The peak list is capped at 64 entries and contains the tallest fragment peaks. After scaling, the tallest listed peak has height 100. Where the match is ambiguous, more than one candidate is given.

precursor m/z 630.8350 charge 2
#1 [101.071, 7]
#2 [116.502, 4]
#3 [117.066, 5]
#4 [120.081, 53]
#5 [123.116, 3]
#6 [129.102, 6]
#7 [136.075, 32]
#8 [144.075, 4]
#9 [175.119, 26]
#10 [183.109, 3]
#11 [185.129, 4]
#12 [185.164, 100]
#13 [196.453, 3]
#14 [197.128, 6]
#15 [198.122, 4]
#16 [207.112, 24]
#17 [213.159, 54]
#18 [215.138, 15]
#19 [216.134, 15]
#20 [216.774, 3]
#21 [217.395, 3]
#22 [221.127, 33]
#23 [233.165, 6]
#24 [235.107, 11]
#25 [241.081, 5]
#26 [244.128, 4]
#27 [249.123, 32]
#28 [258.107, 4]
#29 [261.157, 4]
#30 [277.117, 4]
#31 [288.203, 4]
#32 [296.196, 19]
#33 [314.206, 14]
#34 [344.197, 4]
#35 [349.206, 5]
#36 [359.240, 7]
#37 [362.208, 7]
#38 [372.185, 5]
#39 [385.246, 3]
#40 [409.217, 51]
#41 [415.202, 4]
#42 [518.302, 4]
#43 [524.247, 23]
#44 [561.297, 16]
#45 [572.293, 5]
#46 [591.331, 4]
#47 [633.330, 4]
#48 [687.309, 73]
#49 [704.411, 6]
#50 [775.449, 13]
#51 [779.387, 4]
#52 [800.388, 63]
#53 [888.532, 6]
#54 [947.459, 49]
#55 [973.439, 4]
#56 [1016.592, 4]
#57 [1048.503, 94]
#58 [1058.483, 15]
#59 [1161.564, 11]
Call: VLTFLYDFSR (prob. 99%)
Modified residues: none; Calculated mass: 1259.6550 Da; Error: +0.3 ppm; Matched intensity: 80%; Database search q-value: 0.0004; From protein: Cullin-5 (culE, Q54XF7); Organism: Dictyostelium discoideum
Interpreted peaks: 175.119 = y1, 409.217 = y3, 524.247 = y4, 687.309 = y5, 800.388 = y6, 947.459 = y7, 1048.503 = y8, 213.159 = b2, 314.206 = b3, 572.293 = y9-H2O++, 296.196 = b3-H2O, 185.164 = a2, 197.128 = internal LT-H2O, 207.112 = internal FS-CO, 215.138 = internal LT, 221.127 = internal TF-CO, 233.165 = internal FL-CO, 235.107 = internal FS, 249.123 = internal TF, 261.157 = internal FL, 344.197 = internal LTF-H2O, 362.208 = internal LTF, 120.081 = F immonium, 136.075 = Y immonium

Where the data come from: Species listed for the study: Dictyostelium discoideum and Salmonella enterica subsp. enterica serovar Typhimurium str. 14028S. Experimental condition: fraction: gel slice 3. Proteolysis: trypsin. Instrument = Q Exactive; fragmentation = HCD.